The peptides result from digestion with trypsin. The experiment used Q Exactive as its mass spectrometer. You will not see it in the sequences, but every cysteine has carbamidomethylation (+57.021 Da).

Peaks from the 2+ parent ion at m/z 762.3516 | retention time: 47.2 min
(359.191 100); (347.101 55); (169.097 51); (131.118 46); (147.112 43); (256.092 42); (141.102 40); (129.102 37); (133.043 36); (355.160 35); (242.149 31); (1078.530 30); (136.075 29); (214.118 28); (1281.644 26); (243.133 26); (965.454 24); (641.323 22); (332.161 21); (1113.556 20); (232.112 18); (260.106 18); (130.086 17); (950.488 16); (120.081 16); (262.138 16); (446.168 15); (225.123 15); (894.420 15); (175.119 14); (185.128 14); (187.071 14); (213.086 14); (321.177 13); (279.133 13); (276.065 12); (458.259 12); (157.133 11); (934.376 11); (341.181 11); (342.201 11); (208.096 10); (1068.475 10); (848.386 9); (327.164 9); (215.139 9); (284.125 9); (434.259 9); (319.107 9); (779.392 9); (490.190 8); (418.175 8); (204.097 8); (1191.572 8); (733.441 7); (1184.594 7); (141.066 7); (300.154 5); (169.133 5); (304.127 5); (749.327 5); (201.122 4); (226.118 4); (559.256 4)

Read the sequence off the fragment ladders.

Precursor record: m/z 762.3516 | charge 2+ | neutral mass 1522.689 Da.

y ions read from the C-terminal end; the starting point is water plus a proton (19.018):
y1 147.112: +128.094 = K
y2 262.138: +115.026 = D
y3 359.191: +97.053 = P
y4 458.259: +99.068 = V
y? 779.392: +321.133 = residues not identified by this step
y? 894.420: +115.028 = D
y? 965.454: +71.034 = A
y? 1078.530: +113.076 = L/I
From: last y ion; to: whole peptide (MH+); difference: 445.17 = residues not identified by this step

Beginning at a proton (1.007), read the b ions from the N-terminus:
b? 187.071: +186.064 = a gap consistent with W, or A + D, or E + G
b? 347.101: +160.030 = C(+57.02)
b? 446.168: +99.067 = V
b? 559.256: +113.088 = L/I

Partial sequence: [gap 186.064]CVLAD[gap 321.133]VPDK. Read L as L or I.

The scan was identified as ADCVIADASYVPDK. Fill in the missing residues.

AD weighs 186.064, for the gap of 186.064.
ASY weighs 321.132, for the gap of 321.133.
Calculated mass 1522.697 Da; observed 1522.689 Da.

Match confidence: 99%
Fragment assignments:
129.102 → y1-H2O
130.086 → y1-NH3
133.043 → C(cam) immonium
136.075 → Y immonium
147.112 → y1
187.071 → b2
262.138 → y2
300.154 → int. IAD
319.107 → a3
341.181 → y3-H2O
347.101 → b3
359.191 → y3
418.175 → a4
446.168 → b4
458.259 → y4
559.256 → b5
779.392 → y7
894.420 → y8
965.454 → y9
1078.530 → y10